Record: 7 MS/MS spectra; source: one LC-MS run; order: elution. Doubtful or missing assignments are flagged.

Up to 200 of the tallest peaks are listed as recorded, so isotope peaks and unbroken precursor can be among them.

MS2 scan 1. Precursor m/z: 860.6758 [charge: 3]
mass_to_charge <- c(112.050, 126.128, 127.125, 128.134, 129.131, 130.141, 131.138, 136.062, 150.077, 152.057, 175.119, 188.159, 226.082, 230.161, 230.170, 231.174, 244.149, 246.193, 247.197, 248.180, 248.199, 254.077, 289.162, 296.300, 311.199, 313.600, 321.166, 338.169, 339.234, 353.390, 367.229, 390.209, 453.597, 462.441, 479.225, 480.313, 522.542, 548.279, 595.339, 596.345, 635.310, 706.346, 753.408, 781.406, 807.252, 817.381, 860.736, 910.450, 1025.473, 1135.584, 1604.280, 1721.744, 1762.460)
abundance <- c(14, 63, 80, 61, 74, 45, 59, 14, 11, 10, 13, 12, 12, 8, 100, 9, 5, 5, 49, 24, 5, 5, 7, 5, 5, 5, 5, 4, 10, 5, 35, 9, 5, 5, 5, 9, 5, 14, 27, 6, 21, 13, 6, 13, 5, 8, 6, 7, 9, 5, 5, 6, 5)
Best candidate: [TMT6plex]-HLDGEEDGSS[Phospho]DQS[Phospho]QASGTTGGR (tentative, 45%); alternatively [TMT6plex]-HLDGEEDGS[Phospho]SDQS[Phospho]QASGTTGGR (doubtful, 30%); alternatively [TMT6plex]-HLDGEEDGS[Phospho]S[Phospho]DQSQASGTTGGR (doubtful, 25%)
Too few site-determining ions to place the modification firmly.
Species: Homo sapiens
Measured neutral mass: 2579.006 Da
Ion assignments (best match): 126.128 reporter, 127.125 reporter, 128.134 reporter, 129.131 reporter, 130.141 reporter, 131.138 reporter, 175.119 y1, 230.170 intact tag, 231.174 intact tag+i, 289.162 y3, 339.234 a1, 367.229 b1, 390.209 y4, 480.313 b2, 548.279 y6, 595.339 b3, 596.345 b3+i, 635.310 y7, 706.346 y8, 753.408 a5, 781.406 b5, 817.381 y9-17, 910.450 b6, 1025.473 b7

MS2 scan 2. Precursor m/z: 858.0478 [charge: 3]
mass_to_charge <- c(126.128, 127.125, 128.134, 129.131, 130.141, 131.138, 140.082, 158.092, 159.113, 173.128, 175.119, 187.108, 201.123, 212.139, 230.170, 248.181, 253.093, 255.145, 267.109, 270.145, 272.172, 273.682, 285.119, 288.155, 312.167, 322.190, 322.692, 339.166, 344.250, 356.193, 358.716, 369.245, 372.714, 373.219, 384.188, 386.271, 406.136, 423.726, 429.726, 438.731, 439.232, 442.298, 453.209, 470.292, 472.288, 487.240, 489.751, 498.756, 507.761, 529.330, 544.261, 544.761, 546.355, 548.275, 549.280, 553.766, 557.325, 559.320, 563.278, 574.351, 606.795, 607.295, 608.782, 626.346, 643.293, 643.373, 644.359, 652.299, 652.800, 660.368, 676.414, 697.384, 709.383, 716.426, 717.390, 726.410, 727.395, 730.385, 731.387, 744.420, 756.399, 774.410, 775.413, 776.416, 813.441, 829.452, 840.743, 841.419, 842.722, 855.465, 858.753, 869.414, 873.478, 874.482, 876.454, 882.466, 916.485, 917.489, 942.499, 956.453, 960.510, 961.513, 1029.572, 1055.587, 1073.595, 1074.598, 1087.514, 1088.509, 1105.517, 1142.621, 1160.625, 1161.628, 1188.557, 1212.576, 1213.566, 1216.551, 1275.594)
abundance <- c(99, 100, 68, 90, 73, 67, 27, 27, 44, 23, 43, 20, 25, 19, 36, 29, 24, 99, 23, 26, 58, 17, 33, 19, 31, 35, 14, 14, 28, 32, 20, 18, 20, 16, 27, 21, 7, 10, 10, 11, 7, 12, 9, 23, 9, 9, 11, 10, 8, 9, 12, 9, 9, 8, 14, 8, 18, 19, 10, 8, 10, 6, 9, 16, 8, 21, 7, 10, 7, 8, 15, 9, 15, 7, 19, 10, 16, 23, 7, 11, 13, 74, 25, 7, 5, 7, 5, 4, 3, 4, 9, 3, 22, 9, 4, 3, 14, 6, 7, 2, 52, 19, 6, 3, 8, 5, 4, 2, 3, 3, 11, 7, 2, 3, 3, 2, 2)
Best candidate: [TMT6plex]-RTSS[Phospho]TC[Carbamidomethyl]S[Phospho]NESLSVGGTSVTPR (leaning, 65%); alternatively [TMT6plex]-RTSS[Phospho]TC[Carbamidomethyl]SNES[Phospho]LSVGGTSVTPR (doubtful, 25%); alternatively [TMT6plex]-RTSST[Phospho]C[Carbamidomethyl]S[Phospho]NESLSVGGTSVTPR (doubtful, 5%)
Too few site-determining ions to place the modification firmly.
Species: Homo sapiens
Measured neutral mass: 2571.122 Da
Ion assignments (best match): 126.128 reporter, 127.125 reporter, 128.134 reporter, 129.131 reporter, 130.141 reporter, 131.138 reporter, 158.092 y1-17, 159.113 int. SV-28, 173.128 int. SL-28, 175.119 y1, 187.108 int. SV, 201.123 int. SL, 230.170 intact tag, 255.145 y2-17, 270.145 int. SLS-18, 272.172 y2, 288.155 int. SLS, 322.190 b4-98(2+), 322.692 b4-98(2+)+i, 356.193 y3-17, 372.714 b5-98(2+), 373.219 b5-98(2+)+i, 386.271 b1, 470.292 b2-17, 472.288 y4, 546.355 a3, 557.325 b3-17, 559.320 y5, 574.351 b3, 643.373 b4-98, 660.368 y6, 717.390 y7, 744.420 b5-98, 756.399 y8-18, 774.410 y8, 775.413 y8+i, 776.416 y8+2i, 855.465 y9-18, 873.478 y9, 874.482 y9+i, 942.499 y10-18, 960.510 y10, 961.513 y10+i, 1055.587 y11-18, 1073.595 y11, 1074.598 y11+i, 1142.621 y12-18, 1160.625 y12, 1161.628 y12+i

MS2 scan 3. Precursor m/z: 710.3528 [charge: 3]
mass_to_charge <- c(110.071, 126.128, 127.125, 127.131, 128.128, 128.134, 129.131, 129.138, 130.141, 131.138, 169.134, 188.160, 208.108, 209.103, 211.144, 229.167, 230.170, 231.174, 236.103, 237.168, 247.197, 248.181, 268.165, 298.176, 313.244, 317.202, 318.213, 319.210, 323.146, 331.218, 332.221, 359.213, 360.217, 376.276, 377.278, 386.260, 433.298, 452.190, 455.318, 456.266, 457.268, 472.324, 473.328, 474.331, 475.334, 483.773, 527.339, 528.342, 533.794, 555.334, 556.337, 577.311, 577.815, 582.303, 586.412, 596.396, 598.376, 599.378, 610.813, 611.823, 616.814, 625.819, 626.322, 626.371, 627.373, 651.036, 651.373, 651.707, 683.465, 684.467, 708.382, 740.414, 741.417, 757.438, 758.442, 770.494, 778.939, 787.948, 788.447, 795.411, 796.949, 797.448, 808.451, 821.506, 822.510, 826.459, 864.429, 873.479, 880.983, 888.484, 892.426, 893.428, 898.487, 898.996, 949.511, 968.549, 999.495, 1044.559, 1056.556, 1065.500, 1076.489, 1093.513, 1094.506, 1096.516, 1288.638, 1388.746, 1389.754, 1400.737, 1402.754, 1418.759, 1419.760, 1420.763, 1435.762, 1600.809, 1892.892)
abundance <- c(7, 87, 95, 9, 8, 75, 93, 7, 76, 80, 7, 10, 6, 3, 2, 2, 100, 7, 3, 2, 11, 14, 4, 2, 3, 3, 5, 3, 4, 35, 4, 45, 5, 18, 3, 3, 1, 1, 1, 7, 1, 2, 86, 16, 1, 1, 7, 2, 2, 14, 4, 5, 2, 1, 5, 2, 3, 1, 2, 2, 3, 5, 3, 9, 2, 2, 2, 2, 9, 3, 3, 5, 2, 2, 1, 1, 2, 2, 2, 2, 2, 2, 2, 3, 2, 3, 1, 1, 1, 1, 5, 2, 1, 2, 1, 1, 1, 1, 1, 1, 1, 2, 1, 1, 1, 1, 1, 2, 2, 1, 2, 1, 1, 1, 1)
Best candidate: [TMT6plex]-EPVANS[Phospho]RES[Phospho]SPLPK[TMT6plex] (leaning, 70%); alternatively [TMT6plex]-EPVANS[Phospho]RESS[Phospho]PLPK[TMT6plex] (doubtful, 20%); alternatively [TMT6plex]-EPVANSRES[Phospho]S[Phospho]PLPK[TMT6plex] (doubtful, 5%)
Too few site-determining ions to place the modification firmly.
Species: Homo sapiens
Measured neutral mass: 2128.037 Da
Ion assignments (best match): 126.128 reporter, 127.125 reporter, 127.131 reporter, 128.128 reporter, 128.134 reporter, 129.131 reporter, 129.138 reporter, 130.141 reporter, 131.138 reporter, 211.144 int. PL, 230.170 intact tag, 231.174 intact tag+i, 237.168 y2(2+), 268.165 int. PVA, 298.176 int. SPL, 331.218 a1, 332.221 a1+i, 359.213 b1, 360.217 b1+i, 376.276 y1, 377.278 y1+i, 455.318 y2-18, 456.266 b2, 457.268 b2+i, 473.328 y2, 474.331 y2+i, 475.334 y2+2i, 527.339 a3, 528.342 a3+i, 555.334 b3, 556.337 b3+i, 586.412 y3, 598.376 a4, 599.378 a4+i, 611.823 y8(2+), 626.371 b4, 627.373 b4+i, 683.465 y4, 684.467 y4+i, 740.414 b5, 741.417 b5+i, 770.494 y5

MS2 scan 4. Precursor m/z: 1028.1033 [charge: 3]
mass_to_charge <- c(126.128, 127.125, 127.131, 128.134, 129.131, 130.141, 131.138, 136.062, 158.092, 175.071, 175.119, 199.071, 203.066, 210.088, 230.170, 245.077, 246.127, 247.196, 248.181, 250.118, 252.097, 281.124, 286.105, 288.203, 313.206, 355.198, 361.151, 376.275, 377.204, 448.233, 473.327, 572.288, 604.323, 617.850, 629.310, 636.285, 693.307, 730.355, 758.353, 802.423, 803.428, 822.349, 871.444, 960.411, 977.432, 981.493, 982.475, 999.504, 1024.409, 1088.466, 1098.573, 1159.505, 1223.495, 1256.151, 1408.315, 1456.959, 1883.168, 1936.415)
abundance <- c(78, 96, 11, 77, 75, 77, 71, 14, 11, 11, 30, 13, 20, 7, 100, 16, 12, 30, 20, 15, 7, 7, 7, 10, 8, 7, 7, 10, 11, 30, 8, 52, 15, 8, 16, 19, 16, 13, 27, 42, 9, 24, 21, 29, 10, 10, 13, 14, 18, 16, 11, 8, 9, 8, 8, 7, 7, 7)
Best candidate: [TMT6plex]-M[Oxidation]GSDGESDQASGTSSDEVQS[Phospho]PTGVC[Carbamidomethyl]LR (confident, 99%)
Modified residues: a TMT 6/10/11-plex tag on the N-terminus, oxidation on M1, phosphorylation on S20 and carbamidomethylation on C25
Precursor error: +4.5 ppm
Species: Homo sapiens
Measured neutral mass: 3081.288 Da
Ion assignments: 126.128 reporter, 127.125 reporter, 127.131 reporter, 128.134 reporter, 129.131 reporter, 130.141 reporter, 131.138 reporter, 158.092 y1-17, 175.119 y1, 230.170 intact tag, 288.203 y2, 355.198 int. PTGV, 377.204 b1, 448.233 y3, 572.288 b4-64, 604.323 y5, 629.310 b5-64, 636.285 b4, 693.307 b5, 758.353 b6-64, 802.423 y7, 803.428 y7+i, 822.349 b6, 871.444 y8-98, 960.411 b8-64, 999.504 y9-98, 1024.409 b8, 1088.466 b9-64, 1098.573 y10-98, 1159.505 b10-64, 1223.495 b10

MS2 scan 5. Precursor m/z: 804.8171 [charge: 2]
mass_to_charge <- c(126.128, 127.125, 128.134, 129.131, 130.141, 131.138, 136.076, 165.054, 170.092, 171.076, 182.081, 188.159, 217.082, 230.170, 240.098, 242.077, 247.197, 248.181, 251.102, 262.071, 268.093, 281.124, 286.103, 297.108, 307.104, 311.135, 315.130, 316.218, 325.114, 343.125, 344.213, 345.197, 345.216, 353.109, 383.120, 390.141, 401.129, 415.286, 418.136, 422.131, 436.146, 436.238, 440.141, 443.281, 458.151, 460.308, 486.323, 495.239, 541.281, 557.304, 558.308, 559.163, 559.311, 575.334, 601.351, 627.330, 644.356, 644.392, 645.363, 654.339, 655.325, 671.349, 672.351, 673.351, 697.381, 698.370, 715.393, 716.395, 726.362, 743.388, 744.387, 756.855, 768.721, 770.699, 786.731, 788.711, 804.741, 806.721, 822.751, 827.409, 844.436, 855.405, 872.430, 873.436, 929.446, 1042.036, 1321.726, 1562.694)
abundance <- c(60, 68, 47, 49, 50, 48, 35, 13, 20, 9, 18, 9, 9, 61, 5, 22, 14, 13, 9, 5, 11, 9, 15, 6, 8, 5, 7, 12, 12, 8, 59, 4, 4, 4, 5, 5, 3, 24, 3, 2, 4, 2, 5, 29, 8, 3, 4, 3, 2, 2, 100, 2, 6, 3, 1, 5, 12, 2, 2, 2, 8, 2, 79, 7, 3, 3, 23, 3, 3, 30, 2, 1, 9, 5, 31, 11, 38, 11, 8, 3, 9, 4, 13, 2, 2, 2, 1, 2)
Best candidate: [TMT6plex]-NVDNAEGS[Phospho]DTDY (leaning, 80%); alternatively [TMT6plex]-NVDNAEGSDT[Phospho]DY (doubtful, 20%)
Too few site-determining ions to place the modification firmly.
Species: Homo sapiens
Measured neutral mass: 1607.620 Da
Ion assignments (best match): 126.128 reporter, 127.125 reporter, 128.134 reporter, 129.131 reporter, 130.141 reporter, 131.138 reporter, 136.076 imm(Y), 182.081 y1, 217.082 int. DT, 230.170 intact tag, 297.108 y2, 315.130 int. NAE, 316.218 a1, 344.213 b1, 345.216 b1+i, 415.286 a2, 443.281 b2, 541.281 b3-17, 558.308 b3, 559.311 b3+i, 644.356 a4, 645.363 a4+i, 654.339 b4-18, 655.325 b4-17, 672.351 b4, 673.351 b4+i, 715.393 a5, 716.395 a5+i, 726.362 b5-17, 743.388 b5, 744.387 b5+i, 844.436 a6, 855.405 b6-17, 872.430 b6, 873.436 b6+i, 929.446 b7

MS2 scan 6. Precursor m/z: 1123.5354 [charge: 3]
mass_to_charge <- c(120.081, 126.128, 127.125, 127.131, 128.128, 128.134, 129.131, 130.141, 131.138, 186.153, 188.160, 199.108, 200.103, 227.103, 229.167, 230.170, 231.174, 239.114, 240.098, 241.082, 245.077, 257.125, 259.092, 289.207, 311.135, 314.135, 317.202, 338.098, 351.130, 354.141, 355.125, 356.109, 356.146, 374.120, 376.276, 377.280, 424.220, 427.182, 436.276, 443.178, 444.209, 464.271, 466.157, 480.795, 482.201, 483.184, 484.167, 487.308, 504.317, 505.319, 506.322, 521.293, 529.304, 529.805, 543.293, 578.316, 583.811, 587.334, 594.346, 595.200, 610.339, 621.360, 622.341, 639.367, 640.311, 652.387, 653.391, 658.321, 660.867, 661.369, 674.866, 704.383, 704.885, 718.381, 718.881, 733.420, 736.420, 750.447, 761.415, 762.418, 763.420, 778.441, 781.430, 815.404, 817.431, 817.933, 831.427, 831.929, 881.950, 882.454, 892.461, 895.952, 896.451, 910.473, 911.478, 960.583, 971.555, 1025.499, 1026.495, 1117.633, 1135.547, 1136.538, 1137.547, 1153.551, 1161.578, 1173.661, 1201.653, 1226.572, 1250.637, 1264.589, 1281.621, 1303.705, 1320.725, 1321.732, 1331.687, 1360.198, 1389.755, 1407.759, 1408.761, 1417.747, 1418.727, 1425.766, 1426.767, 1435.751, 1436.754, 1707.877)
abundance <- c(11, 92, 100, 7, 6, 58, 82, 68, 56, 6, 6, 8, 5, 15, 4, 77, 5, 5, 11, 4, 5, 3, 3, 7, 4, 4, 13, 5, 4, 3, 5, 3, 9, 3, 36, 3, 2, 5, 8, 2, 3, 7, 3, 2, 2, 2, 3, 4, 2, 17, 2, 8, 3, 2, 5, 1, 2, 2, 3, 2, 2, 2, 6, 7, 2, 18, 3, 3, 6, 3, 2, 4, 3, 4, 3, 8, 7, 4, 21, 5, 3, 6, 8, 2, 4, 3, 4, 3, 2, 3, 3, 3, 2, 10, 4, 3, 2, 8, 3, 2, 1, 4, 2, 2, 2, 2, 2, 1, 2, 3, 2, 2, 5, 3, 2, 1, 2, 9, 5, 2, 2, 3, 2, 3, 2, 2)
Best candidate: [TMT6plex]-SFGTRPLS[Phospho]SGFSPEEAQQQDEEFEK[TMT6plex] (leaning, 70%); alternatively [TMT6plex]-SFGTRPLSSGFS[Phospho]PEEAQQQDEEFEK[TMT6plex] (doubtful, 15%)
Too few site-determining ions to place the modification firmly.
Species: Homo sapiens
Measured neutral mass: 3367.584 Da
Ion assignments (best match): 120.081 imm(F), 126.128 reporter, 127.125 reporter, 127.131 reporter, 128.128 reporter, 128.134 reporter, 129.131 reporter, 130.141 reporter, 131.138 reporter, 199.108 int. PE-28, 200.103 int. AQ, 227.103 int. PE, 230.170 intact tag, 231.174 intact tag+i, 241.082 int. EE-18, 245.077 int. DE, 257.125 int. QQ, 259.092 int. EE, 289.207 a1, 314.135 int. SPE, 317.202 b1, 356.109 int. DEE-18, 356.146 int. PEE, 374.120 int. DEE, 376.276 y1, 377.280 y1+i, 427.182 int. PEEA, 436.276 a2, 443.178 int. SPEE, 464.271 b2, 487.308 y2-18, 505.319 y2, 506.322 y2+i, 521.293 b3, 529.304 b8-98(2+), 529.805 b8-98(2+)+i, 594.346 a4, 622.341 b4, 652.387 y3, 653.391 y3+i, 674.866 b11-98(2+), 718.381 b12-98(2+), 718.881 b12-98(2+)+i, 750.447 a5, 761.415 b5-17, 762.418 b5-17+i, 763.420 y4-18, 778.441 b5, 781.430 y4, 831.427 b14-98(2+), 831.929 b14-98(2+)+i, 892.461 y5-18, 895.952 b15-98(2+), 896.451 b15-98(2+)+i, 910.473 y5, 911.478 y5+i, 971.555 b7-17, 1025.499 y6, 1026.495 y6+i, 1135.547 y7-18, 1136.538 y7-17, 1137.547 y7-17+i, 1153.551 y7, 1201.653 b10-98, 1264.589 y8-17, 1281.621 y8, 1435.751 b12-98, 1436.754 b12-98+i

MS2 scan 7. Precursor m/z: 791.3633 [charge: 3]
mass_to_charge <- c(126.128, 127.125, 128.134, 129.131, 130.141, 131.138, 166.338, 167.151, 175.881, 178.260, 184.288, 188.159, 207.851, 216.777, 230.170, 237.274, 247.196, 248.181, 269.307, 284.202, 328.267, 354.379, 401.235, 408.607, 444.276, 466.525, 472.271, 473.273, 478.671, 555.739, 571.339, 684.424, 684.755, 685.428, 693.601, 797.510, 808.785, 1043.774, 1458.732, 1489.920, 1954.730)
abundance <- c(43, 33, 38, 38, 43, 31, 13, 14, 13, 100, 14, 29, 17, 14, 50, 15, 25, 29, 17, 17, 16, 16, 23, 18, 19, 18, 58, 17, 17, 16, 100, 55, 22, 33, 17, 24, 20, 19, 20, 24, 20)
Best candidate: [TMT6plex]-NGAVLIADESDPAESM[Oxidation]ES[Phospho]LV (doubtful, 35%); alternatively [TMT6plex]-NGAVLIADESDPAES[Phospho]M[Oxidation]ESLV (doubtful, 30%); alternatively [TMT6plex]-NGAVLIADES[Phospho]DPAESM[Oxidation]ESLV (doubtful, 25%)
Too few site-determining ions to place the modification firmly.
Species: Homo sapiens
Measured neutral mass: 2371.068 Da
Ion assignments (best match): 126.128 reporter, 127.125 reporter, 128.134 reporter, 129.131 reporter, 130.141 reporter, 131.138 reporter, 230.170 intact tag, 401.235 b2, 444.276 a3, 472.271 b3, 473.273 b3+i, 571.339 b4, 684.424 b5, 685.428 b5+i, 797.510 b6

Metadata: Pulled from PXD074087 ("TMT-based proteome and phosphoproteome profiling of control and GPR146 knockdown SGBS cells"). The sample comes from Homo sapiens. The sample: strain: SGBS; material: preadipocyte cells; extract: TiO2-enriched phosphopeptides; multiplexed conditions: control and GPR146 knockdown, 3 replicates each. The peptides come from proteins digested with trypsin. For these measurements the instrument was Orbitrap Fusion Lumos and fragmentation was done by HCD.